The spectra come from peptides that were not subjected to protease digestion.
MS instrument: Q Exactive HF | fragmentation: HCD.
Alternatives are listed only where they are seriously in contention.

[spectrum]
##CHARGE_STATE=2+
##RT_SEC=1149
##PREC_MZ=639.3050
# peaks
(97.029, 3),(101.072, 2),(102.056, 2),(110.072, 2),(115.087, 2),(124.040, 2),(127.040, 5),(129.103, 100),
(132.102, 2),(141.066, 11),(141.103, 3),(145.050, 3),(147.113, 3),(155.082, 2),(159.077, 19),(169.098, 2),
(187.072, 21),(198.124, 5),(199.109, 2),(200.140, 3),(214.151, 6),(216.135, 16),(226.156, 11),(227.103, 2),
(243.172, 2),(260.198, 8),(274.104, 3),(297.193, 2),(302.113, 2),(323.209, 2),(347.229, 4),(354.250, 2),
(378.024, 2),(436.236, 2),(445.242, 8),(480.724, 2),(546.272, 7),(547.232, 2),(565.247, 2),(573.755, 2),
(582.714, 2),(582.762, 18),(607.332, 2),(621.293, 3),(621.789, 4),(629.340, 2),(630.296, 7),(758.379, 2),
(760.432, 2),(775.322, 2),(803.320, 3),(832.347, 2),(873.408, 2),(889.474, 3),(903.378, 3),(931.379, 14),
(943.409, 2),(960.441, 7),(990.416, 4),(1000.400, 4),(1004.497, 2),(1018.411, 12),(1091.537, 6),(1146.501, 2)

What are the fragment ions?
132.102: y1 +L, 260.198: y2 +K, 347.229: y3 +S, 760.432: y6 +REQ, 889.474: y7 +E, 445.242: y7++, 1004.497: y8 +D, 1091.537: y9 +S, 546.272: y9++, 187.072: b2 +GE, 274.104: b3 +S, 803.320: b7, 931.379: b8 +Q, 1018.411: b9 +S, 1146.501: b10 +K, 573.755: b10++, 243.172: y2-NH3, 436.236: y7-H2O++, 1000.400: b9-H2O, 565.247: b10-NH3++, 159.077: a2, 775.322: a7, 903.378: a8, 990.416: a9, 630.296: parent-H2O++, 101.072: imm. Q, 102.056: imm. E

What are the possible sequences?
GESDEREQSKL, 99%